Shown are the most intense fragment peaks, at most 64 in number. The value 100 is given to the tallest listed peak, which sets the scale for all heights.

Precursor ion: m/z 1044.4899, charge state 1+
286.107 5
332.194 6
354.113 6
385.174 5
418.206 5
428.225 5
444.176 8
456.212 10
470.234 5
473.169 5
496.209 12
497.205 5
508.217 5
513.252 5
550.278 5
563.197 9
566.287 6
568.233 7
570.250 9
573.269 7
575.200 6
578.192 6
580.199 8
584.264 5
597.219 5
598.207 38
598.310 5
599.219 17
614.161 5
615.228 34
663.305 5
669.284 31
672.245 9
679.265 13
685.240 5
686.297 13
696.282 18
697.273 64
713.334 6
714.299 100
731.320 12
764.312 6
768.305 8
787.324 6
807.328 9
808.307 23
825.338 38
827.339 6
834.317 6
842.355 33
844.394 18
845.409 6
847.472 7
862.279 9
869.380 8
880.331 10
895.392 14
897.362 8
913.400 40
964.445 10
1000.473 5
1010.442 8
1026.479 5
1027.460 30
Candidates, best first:
#1 AEENGNVQAL (confident)
Mods: none; Theoretical neutral mass: 1043.4884 Da; Cleavages seen: 6 of 9; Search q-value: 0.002; Protein: E3 ISG15--protein ligase HERC5 (HERC5, Q9UII4); Order not shown by the fragments: A1-E2, E3-N4, G5-N6
Fragment matches:
714.299 → b7
697.273 → b7-NH3
913.400 → b9
598.207 → b6-NH3
825.338 → b8-NH3
615.228 → b6
842.355 → b8
1027.460 → prec-NH3
844.394 → y8
696.282 → b7-H2O
599.219 → b6-NH3+i
895.392 → b9-H2O
686.297 → a7
444.176 → b4
845.409 → y8+i
286.107 → int(NGN)
597.219 → b6-H2O
385.174 → int(NGNV)
1026.479 → prec-H2O

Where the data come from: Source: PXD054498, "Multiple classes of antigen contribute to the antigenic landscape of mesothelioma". Material from Homo sapiens was analysed. Sample details: material: pleural effusion cells; clinical group: epithelioid malignant pleural mesothelioma; extract: HLA class I peptides (W6/32 immunoprecipitation). Enzyme: none (no digestion step). The instrument was Bruker Daltonics timsTOF series.